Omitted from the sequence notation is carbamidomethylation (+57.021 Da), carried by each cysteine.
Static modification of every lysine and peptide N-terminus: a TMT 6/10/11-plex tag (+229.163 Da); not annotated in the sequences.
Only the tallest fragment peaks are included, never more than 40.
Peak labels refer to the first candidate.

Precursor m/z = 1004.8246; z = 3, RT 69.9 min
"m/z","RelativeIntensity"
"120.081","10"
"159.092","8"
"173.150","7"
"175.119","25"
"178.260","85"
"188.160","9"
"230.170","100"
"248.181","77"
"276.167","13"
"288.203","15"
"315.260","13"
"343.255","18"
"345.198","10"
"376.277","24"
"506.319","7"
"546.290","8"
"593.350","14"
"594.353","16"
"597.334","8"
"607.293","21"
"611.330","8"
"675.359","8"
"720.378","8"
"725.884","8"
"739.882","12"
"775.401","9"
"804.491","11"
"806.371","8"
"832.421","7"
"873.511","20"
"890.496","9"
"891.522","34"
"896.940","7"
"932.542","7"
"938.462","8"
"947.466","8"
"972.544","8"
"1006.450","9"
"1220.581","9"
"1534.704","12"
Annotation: 175.12 (y1+ +R), 288.20 (y2+ +L), 546.29 (y4+ +EE), 806.37 (y6+ +ME), 1006.45 (y8+ +AE), 1220.58 (y10+ +TL), 1534.70 (y13+ +ANE), 345.20 (b1+ +D), 607.29 (b3+ +FD), 611.33 (b6++ +EKQ), 675.36 (b7++ +Q), 739.88 (b8++ +E), 775.40 (b9++ +A), 832.42 (b10++ +N), 896.94 (b11++ +E), 947.47 (b12++ +T), 938.46 (b12-H2O++), 120.08 (imm. F), 230.17 (intact tag)
Candidate: DFDEKQQEANETLAEMEEELR [99%]
Mass error: +2.8 ppm
Explained intensity: 42%
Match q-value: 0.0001
Neutral mass: 3011.452 Da
Order taken from the database: F2-D3, E4-Q6, A14-E15, M16-E17

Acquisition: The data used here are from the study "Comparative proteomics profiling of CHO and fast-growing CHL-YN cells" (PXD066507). The analysed material came from Cricetulus griseus. Experimental condition: tmt channels: CHO-K1-IgG cells, CHL-YN-IgG cells, lung tissue (triplicates); fraction: 24. Proteins were digested with trypsin. Spectra from Orbitrap Fusion Lumos, fragmentation method HCD.